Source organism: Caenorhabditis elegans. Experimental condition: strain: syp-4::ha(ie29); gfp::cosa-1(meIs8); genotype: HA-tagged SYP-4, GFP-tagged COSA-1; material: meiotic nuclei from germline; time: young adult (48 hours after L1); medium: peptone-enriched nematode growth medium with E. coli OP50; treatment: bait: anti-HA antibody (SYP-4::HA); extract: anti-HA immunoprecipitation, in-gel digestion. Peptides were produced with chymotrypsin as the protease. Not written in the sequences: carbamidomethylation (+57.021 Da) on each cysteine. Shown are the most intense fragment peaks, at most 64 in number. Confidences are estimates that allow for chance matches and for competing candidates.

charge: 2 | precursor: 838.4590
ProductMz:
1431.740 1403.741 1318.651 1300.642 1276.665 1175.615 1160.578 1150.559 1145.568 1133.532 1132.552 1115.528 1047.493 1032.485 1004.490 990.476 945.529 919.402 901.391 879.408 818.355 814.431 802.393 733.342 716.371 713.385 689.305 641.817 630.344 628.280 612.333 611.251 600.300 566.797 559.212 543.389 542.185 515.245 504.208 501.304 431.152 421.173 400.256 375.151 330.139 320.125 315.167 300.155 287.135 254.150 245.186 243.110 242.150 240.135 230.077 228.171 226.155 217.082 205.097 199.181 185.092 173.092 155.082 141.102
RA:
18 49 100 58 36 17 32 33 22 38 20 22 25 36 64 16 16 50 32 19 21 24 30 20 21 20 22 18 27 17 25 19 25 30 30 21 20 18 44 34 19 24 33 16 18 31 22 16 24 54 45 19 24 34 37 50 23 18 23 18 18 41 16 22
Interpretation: ATVKTETTGDEKGIIL
Match probability: 99%
Other possibilities: none
Formula: C72H126N18O27
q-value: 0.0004
Source protein: Elongation factor G, mitochondrial (gfm-1, Q9XV52)
Order not shown by the fragments: A1-T2, V3-K4, T8-D10, K12-G13
Interpreted peaks:
y2 245.19
y5 543.39
y9 945.53
y11 1175.62
y12 1276.67
b2 173.09
b4 400.26
b5 501.30
b6 630.34
b10 1004.49
b11 1133.53
b13 1318.65
b14 1431.74
b14(2+) 716.37
b2-H2O 155.08
b3-H2O 254.15
b6-H2O 612.33
b7-H2O 713.39
b8-H2O 814.43
b11-H2O 1115.53
b13-H2O 1300.64
a14 1403.74
int. EKG 315.17
int. TTGD 375.15